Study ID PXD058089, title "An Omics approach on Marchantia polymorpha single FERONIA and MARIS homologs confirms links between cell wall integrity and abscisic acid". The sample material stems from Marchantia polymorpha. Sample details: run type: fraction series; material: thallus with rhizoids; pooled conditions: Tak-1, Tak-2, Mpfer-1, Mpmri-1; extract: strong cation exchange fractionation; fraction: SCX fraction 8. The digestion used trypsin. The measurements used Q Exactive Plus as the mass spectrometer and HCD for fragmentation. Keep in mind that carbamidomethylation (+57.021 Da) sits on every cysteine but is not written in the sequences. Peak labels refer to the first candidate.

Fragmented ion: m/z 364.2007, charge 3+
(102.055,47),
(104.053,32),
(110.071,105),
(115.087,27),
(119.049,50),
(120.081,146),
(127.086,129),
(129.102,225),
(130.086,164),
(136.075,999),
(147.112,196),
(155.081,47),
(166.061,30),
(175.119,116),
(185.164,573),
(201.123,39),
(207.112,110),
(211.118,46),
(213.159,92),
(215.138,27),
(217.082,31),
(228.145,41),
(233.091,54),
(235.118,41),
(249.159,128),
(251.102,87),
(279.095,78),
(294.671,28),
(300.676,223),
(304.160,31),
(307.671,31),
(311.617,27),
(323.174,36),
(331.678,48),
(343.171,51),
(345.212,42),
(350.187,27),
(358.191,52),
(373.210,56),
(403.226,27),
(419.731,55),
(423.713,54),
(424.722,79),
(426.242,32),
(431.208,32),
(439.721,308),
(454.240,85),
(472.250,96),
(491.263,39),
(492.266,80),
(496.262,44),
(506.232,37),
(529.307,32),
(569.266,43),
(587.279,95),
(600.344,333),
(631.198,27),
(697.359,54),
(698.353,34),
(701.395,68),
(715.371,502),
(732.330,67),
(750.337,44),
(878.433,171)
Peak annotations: {"147.112": "y1", "373.210": "y3", "529.307": "y4", "600.344": "y5", "300.676": "y5^2+", "715.371": "y6", "358.191": "y6^2+", "878.433": "y7", "439.721": "y7^2+", "496.262": "y8^2+", "213.159": "b2", "129.102": "y1-H2O", "130.086": "y1-NH3", "697.359": "y6-H2O", "431.208": "y7-NH3^2+", "185.164": "a2", "228.145": "int(AR)", "251.102": "int(YD-CO)", "279.095": "int(YD)", "343.171": "int(DAR)", "454.240": "int(ARPE)", "506.232": "int(YDAR)", "102.055": "immonium E", "136.075": "immonium Y"}
Assignment: VIYDARPEK (secure, 99%)
Chemical formula: C49H79N13O15; Calculated mass: 1089.5819 Da; Share of listed intensity explained: 66%; Backbone bonds with an ion: 7 of 8; Organism: Marchantia polymorpha; Precursor neutral mass: 1089.580 Da